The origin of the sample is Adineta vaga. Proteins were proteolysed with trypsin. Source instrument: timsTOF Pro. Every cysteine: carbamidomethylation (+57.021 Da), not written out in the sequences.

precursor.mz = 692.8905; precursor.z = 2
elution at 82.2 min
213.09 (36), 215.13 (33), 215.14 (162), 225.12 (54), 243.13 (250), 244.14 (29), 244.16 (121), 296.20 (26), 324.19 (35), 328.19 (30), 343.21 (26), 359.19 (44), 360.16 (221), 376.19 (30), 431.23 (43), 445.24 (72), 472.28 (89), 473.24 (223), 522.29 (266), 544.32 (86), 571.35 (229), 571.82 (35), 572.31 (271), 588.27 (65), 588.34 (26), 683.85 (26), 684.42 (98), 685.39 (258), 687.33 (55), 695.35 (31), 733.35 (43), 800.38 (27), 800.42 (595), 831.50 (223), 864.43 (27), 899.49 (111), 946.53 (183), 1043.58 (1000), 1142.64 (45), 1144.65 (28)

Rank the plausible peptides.
ELVPDFIVIDPK (firm)

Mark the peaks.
{"y9": 1043.58, "int. PDFIV": 572.31, "y9++": 522.29, "int. PDFIVI": 685.39, "b2": 243.13, "y5": 571.35, "int. PDFI": 473.24, "y7": 831.50, "int. PDF": 360.16, "y8": 946.53, "a2": 215.14, "y2": 244.16, "y6": 684.42, "y4": 472.28, "b2-H2O": 225.12, "y10": 1142.64, "y3": 359.19, "b3-H2O": 324.19, "y10++": 571.82, "int. VID": 328.19}

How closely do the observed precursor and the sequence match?
+1.1 ppm, based on a calculated m/z of 692.8898.

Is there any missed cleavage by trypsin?
Missed cleavages: none.